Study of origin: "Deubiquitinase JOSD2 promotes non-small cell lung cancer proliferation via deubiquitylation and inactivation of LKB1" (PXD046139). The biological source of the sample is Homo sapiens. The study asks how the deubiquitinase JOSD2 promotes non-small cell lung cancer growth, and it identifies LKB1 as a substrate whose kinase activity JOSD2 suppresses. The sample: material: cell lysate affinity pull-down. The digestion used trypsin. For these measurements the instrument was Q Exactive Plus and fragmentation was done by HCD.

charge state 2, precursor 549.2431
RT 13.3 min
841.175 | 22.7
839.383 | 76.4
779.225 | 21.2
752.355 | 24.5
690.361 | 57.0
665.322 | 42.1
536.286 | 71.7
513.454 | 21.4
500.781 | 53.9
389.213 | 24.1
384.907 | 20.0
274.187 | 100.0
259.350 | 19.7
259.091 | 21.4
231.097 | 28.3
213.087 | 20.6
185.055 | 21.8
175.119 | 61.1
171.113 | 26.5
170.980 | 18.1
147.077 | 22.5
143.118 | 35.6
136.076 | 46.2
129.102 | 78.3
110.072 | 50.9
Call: EESSEFDVR, probability 0.99
Calculated mass: 1096.4673 Da | Precursor error: +4.0 ppm | Intensity explained: 46% | Bonds covered: 7 of 8 | Organism: Homo sapiens | Observed mass: 1096.472 Da | Order not shown by the fragments: none
What each peak is:
175.12,y(1)
231.10,a(2)
259.09,b(2)
274.19,y(2)
389.21,y(3)
536.29,y(4)
665.32,y(5)
752.36,y(6)
839.38,y(7)